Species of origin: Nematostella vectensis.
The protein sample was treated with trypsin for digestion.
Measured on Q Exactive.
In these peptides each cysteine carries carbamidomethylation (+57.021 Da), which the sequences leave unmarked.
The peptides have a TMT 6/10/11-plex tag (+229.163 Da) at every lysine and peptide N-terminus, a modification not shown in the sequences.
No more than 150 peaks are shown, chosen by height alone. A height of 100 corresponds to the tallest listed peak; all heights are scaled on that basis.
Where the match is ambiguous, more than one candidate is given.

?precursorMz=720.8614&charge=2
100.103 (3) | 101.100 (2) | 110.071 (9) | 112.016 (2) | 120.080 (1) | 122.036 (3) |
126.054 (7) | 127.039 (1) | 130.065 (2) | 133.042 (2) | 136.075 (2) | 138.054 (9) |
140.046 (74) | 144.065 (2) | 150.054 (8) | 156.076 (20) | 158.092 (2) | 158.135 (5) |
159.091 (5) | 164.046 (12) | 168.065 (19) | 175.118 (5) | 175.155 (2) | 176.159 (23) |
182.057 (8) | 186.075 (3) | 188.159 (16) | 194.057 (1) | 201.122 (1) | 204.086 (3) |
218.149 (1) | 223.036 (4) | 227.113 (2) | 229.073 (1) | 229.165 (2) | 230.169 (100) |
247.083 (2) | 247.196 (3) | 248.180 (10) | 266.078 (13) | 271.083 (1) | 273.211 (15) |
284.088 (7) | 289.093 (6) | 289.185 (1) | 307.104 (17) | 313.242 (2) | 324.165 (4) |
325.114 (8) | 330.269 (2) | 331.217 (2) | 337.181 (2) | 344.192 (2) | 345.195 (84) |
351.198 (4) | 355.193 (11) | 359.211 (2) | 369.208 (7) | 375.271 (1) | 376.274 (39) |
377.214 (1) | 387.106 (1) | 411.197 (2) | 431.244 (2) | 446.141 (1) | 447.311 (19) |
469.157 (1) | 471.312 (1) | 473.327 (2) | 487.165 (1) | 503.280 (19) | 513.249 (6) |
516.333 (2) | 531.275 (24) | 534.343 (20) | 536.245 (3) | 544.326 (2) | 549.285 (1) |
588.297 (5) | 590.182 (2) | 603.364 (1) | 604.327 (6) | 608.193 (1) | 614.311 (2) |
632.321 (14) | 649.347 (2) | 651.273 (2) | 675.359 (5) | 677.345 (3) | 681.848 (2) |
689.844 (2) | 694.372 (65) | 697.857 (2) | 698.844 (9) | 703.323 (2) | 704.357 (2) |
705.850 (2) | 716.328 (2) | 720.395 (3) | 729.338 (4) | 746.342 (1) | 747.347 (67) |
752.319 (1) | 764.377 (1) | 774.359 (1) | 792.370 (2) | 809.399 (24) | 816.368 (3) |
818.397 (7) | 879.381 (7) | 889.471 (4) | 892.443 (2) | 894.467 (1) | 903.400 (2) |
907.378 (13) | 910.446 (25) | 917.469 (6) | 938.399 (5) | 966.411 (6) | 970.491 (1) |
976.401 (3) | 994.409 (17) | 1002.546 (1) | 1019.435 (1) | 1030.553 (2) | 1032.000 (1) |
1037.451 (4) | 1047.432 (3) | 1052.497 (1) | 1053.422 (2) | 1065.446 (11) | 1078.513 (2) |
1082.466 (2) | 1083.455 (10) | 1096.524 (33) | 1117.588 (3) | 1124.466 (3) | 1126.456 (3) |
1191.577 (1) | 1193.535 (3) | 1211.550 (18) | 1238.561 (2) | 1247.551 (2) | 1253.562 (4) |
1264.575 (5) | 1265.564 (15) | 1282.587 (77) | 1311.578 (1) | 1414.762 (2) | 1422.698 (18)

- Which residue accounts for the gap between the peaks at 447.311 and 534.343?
  The gap amounts to 87.032; the matching residue is serine (S) at residue mass 87.032.

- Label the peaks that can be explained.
  133.042 -> imm(C(cam)), 159.091 -> imm(W), 230.169 -> whole tag, 345.195 -> b1+, 376.274 -> y1+, 447.311 -> y2+, 503.280 -> a2+, 516.333 -> y3-H2O+, 531.275 -> b2+, 534.343 -> y3+, 604.327 -> a3+, 614.311 -> b3-H2O+, 632.321 -> b3+, 677.345 -> y4-NH3+, 694.372 -> y4+, 729.338 -> b4-H2O+, 747.347 -> b4+, 792.370 -> y5-NH3+, 809.399 -> y5+, 879.381 -> a5+, 892.443 -> y6-H2O+, 907.378 -> b5+, 910.446 -> y6+, 966.411 -> a6+, 976.401 -> b6-H2O+, 994.409 -> b6+, 1037.451 -> a7+, 1047.432 -> b7-H2O+, 1065.446 -> b7+, 1078.513 -> y7-H2O+, 1096.524 -> y7+

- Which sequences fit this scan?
  DWTDCSAK, probability 0.99

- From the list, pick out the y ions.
  y1, y2, y3, y4, y5, y6 and y7.

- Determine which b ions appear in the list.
  b1, b2, b3, b4, b5, b6 and b7.